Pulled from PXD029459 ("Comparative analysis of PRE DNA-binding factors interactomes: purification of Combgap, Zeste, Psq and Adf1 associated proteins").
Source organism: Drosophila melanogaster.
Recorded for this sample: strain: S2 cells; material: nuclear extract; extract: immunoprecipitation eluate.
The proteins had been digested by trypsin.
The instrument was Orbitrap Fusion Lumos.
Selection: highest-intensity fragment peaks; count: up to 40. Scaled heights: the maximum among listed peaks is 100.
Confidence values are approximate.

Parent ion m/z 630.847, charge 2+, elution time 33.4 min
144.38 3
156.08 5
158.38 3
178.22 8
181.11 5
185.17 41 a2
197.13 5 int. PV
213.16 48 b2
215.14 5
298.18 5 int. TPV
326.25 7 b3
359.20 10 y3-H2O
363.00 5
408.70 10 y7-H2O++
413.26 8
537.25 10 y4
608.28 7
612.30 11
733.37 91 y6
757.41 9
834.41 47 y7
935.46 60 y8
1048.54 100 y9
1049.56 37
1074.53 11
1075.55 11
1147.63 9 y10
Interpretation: IVLTTPVC(+57.02)TEK (90%)
Monoisotopic mass: 1259.6795 Da
Source protein: Eukaryotic translation initiation factor 2 subunit 3 (eIF2gamma, Q24208)
Residues: 426-436
Protein's organism: Drosophila melanogaster
Neutral mass: 1259.679 Da